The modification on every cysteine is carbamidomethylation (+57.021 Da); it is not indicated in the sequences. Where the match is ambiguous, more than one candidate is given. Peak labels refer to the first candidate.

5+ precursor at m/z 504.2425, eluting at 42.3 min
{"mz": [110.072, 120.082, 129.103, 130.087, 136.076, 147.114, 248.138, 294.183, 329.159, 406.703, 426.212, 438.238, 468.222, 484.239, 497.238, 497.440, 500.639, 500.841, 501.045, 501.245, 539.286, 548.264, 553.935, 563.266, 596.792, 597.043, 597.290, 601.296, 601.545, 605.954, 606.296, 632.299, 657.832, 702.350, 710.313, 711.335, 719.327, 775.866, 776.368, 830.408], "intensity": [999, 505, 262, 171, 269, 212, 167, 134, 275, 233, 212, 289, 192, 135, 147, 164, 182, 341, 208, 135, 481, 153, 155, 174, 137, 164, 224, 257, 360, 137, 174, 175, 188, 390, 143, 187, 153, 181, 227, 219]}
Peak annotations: 147.11 -> y(1) +K, 294.18 -> y(2) +F, 438.24 -> y(4) +GS, 539.29 -> y(5) +T, 702.35 -> y(6) +Y, 830.41 -> y(7) +Q, 484.24 -> y(8)²⁺ +H, 657.83 -> y(11)²⁺ +SFL, 329.16 -> b(3) +N[Deamidated]GR, 426.21 -> b(4) +P, 468.22 -> b(9)²⁺, 719.33 -> b(13)²⁺, 775.87 -> b(14)²⁺ +L, 563.27 -> b(15)³⁺ +H, 605.95 -> b(16)³⁺ +Q, 129.10 -> y(1)-H2O, 130.09 -> y(1)-NH3, 406.70 -> y(7)-H2O²⁺, 710.31 -> b(13)-H2O²⁺, 500.64 -> prec-H2O⁵⁺, 500.84 -> prec-NH3⁵⁺, 110.07 -> immonium H, 120.08 -> immonium F, 136.08 -> immonium Y, 501.05 -> prec-NH3⁵⁺ 13C, 501.25 -> prec-NH3⁵⁺ 13C2, 776.37 -> b(14)²⁺ 13C
Top candidate: N[Deamidated]GRPPTSHSMHSFLHQYTGSFK (0.99)
PTMs: deamidation on N1
Molecular formula: C111H161N33O33S
Calculated mass: 2516.1655 Da
Precursor mass error: +4.2 ppm
Bonds covered: 12 of 21
Taxon: Homo sapiens
Observed mass: 2516.176 Da

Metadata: Sample organism: Homo sapiens. Proteins were cut into peptides with trypsin. Dissociation method: HCD.